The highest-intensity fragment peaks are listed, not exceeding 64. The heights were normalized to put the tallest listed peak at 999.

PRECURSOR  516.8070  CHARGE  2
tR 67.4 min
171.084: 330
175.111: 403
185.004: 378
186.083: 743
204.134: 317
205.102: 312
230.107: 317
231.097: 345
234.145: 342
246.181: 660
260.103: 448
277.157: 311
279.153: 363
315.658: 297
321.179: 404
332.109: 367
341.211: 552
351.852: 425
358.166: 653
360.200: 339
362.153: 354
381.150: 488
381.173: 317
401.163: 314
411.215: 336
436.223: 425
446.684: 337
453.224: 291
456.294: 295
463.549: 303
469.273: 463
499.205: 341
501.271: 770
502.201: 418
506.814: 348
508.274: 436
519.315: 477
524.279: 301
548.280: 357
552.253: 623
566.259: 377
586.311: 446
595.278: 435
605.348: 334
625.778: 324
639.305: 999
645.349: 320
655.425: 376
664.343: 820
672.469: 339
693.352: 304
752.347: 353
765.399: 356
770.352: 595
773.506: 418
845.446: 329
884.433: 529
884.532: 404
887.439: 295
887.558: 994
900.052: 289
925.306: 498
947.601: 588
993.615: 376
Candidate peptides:
1. MQTLLSLVK, probability 40%
Precursor neutral mass: 1031.599 Da
Fragment annotation: {"y2": 246.181, "y6": 672.469, "y7": 773.506, "b2": 260.103, "y8-NH3": 884.532}

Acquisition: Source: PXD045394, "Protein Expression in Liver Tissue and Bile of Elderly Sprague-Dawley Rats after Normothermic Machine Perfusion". Source species: Rattus norvegicus. Sample details: strain: Sprague-Dawley; material: liver tissue. The peptides come from proteins digested with trypsin. For these measurements the instrument was impact II.